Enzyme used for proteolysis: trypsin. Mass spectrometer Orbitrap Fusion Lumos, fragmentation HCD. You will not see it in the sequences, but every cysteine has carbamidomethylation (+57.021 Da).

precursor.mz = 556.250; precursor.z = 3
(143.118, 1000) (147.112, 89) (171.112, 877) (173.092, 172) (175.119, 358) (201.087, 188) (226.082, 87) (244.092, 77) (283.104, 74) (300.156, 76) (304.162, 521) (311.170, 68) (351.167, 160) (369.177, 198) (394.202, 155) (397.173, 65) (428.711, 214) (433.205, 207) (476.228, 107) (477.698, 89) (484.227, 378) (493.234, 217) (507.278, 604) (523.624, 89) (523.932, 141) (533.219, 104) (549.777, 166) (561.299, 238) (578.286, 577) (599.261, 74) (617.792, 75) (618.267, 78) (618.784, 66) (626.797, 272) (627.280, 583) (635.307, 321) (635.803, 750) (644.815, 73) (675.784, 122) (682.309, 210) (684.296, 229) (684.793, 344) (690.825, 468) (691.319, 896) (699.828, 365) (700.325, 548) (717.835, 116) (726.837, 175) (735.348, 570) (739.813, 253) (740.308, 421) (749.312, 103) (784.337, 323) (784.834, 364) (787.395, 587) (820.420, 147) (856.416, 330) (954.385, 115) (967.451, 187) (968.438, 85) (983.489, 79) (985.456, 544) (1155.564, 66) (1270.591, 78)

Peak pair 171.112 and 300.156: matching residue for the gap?
The residue matching the gap of 129.044 is glutamate (E), residue mass 129.043.

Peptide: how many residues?
14 residues in total.

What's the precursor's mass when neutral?
That works out to 1665.728 Da: (m/z − 1.00728) × 3.

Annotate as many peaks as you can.
a2 143.118; b2 171.112; int. AE-CO 173.092; y1 175.119; int. AE 201.087; int. EN-H2O 226.082; int. EN 244.092; b3 300.156; y2 304.162; y6++ 394.202; b4-NH3 397.173; y7-H3PO4++ 428.711; y3 433.205; y7++ 477.698; y8-H3PO4++ 493.234; y8-H2O++ 533.219; y9-H3PO4++ 549.777; y4 561.299; y10-H3PO4++ 578.286; y10-H2O++ 618.267; y10++ 627.280; y11-H3PO4++ 635.307; y11-NH3++ 675.784; y11++ 684.296; y11++ isotope 684.793; y12-H3PO4++ 699.828; y12-H3PO4++ isotope 700.325; y13-H3PO4++ 735.348; y12-H2O++ 739.813; y12-NH3++ 740.308; y13++ 784.337; y13++ isotope 784.834; y6 787.395; y7-H3PO4 856.416; y7 954.385; y8-H3PO4 985.456; y10-H3PO4 1155.564

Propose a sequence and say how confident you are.
#1 VAENGLES[Phospho]PEKEER (prob. 0.99)

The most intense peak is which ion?
The ion a2 gives the peak at m/z 143.118; it corresponds to the first 2 residues (VA), charge 1+, minus CO.

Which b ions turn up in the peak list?
b2 and b3.

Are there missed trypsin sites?
1, namely after K11.

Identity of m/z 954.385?
The signal at m/z 954.385 corresponds to y7, namely the last 7 residues (SPEKEER), charge 1+.